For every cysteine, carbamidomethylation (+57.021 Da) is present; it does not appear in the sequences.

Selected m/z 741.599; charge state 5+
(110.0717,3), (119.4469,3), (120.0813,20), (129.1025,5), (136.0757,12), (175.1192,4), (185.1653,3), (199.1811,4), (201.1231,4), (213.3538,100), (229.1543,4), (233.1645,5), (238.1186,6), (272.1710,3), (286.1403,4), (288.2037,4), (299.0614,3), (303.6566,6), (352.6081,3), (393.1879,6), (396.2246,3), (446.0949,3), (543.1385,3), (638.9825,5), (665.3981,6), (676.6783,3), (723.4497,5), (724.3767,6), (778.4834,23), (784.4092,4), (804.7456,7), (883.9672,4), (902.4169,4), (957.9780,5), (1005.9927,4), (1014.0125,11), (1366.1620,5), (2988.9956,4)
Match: LPAGAVVGIPASFLGDLVINTNHPVVIHGHTVDW(diox)R (weak)
Precursor neutral mass: 3702.959 Da
Fragment annotation:
y1 175.1192
y2 393.1879
y7 902.4169
y12++ 724.3767
y17++ 1014.0125
b8 665.3981
b9 778.4834
internal LGD 286.1403
internal PAGAV 396.2246
H immonium 110.0717
F immonium 120.0813

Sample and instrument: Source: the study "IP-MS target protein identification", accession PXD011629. For digestion, trypsin was used. The method of fragmentation was HCD.